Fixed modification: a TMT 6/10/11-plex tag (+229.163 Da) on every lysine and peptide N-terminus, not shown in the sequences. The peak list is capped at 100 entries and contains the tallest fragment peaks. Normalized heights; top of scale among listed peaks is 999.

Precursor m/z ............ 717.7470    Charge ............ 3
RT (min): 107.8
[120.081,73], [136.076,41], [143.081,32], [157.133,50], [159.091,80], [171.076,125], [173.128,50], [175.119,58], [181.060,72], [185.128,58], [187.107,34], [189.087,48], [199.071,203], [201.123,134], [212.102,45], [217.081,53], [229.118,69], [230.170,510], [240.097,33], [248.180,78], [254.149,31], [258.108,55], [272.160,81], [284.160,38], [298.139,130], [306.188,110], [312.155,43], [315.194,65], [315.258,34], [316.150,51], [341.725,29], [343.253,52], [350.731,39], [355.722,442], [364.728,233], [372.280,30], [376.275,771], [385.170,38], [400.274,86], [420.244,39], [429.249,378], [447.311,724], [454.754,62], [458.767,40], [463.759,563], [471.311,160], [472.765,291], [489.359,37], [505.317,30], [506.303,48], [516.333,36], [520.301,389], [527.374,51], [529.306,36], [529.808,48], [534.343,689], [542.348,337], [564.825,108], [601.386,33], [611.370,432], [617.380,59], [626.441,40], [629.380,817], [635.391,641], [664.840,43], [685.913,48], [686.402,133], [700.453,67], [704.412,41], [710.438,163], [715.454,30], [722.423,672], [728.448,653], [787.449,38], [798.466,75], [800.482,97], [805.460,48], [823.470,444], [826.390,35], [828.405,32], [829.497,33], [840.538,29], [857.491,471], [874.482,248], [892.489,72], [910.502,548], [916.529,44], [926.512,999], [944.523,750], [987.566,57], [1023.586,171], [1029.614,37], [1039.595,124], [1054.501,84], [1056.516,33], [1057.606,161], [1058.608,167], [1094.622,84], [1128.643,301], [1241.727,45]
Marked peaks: [(376.275, "y1 +K"), (447.311, "y2 +A"), (534.343, "y3 +S"), (635.391, "y4 +T"), (722.423, "y5 +S"), (823.470, "y6 +T"), (910.502, "y7 +S"), (1023.586, "y8 +L"), (1094.622, "y9 +A"), (400.274, "b2 +GL"), (471.311, "b3 +A"), (542.348, "b4 +A"), (629.380, "b5 +S"), (728.448, "b6 +V"), (857.491, "b7 +E"), (944.523, "b8 +S"), (1057.606, "b9 +L"), (1128.643, "b10 +A"), (1241.727, "b11 +L"), (516.333, "y3-H2O"), (617.380, "y4-H2O"), (704.412, "y5-H2O"), (892.489, "y7-H2O"), (611.370, "b5-H2O"), (710.438, "b6-H2O"), (926.512, "b8-H2O"), (1039.595, "b9-H2O"), (372.280, "a2"), (601.386, "a5"), (700.453, "a6"), (829.497, "a7"), (916.529, "a8"), (1029.614, "a9"), (143.081, "int AA"), (157.133, "int LA-CO"), (171.076, "int ST-H2O"), (173.128, "int SL-CO"), (185.128, "int LA"), (187.107, "int SV"), (189.087, "int ST"), (199.071, "int ES-H2O"), (201.123, "int SL"), (217.081, "int ES"), (229.118, "int VE"), (254.149, "int SLA-H2O"), (272.160, "int SLA"), (298.139, "int SVE-H2O"), (316.150, "int SVE"), (230.170, "intact tag"), (1058.608, "b9 13C")]
Possible identities:
1) GLAASVESLALSTSTSAK	99%
Theoretical neutral mass: 2150.2200 Da | Precursor error: -0.4 ppm | Intensity explained: 72% | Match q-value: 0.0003 | From protein: Vacuolar fusion protein MON1 homolog (Mon1, Q9VR38) | Protein positions: 74-91 | Protein's organism: Drosophila melanogaster | Order not shown by the fragments: G1-L2

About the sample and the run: The sample was taken from Drosophila melanogaster. Sample conditions: run type: fraction series; strain: w1118; material: thorax (skeletal muscle), male; mixed conditions: age 1 week and 8 weeks; fraction: 3. The proteins were cleaved with trypsin. The instrument was Orbitrap Fusion, and the fragmentation method was HCD.